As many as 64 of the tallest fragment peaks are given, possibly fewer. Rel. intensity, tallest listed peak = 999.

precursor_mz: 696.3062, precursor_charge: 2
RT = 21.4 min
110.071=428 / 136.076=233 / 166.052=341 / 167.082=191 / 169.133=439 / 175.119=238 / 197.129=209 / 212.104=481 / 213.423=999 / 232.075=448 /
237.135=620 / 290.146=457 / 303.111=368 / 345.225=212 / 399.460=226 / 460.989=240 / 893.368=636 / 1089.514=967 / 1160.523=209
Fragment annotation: 175.119 -> y1 +R | 345.225 -> y3 +LG | 893.368 -> y8 | 1089.514 -> y10 +PV | 1160.523 -> y11 +A | 232.075 -> b2 +AC[+57.0215] | 303.111 -> b3 +A
Ranking:
1. AC[+57.0215]APVGC[+57.0215]SEDLGR - 0.90
Precursor mass error: +0.7 ppm | Backbone bonds with an ion: 5 of 12 | From protein: 5-azacytidine-induced protein 2 (AZI2, Q9H6S1) | Location: 256-268 | Species: Homo sapiens | Neutral mass: 1390.598 Da

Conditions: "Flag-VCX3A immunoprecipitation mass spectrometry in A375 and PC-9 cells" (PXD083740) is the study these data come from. The sample under study is from Homo sapiens. Protease used: trypsin. Setup: Q Exactive HF, HCD.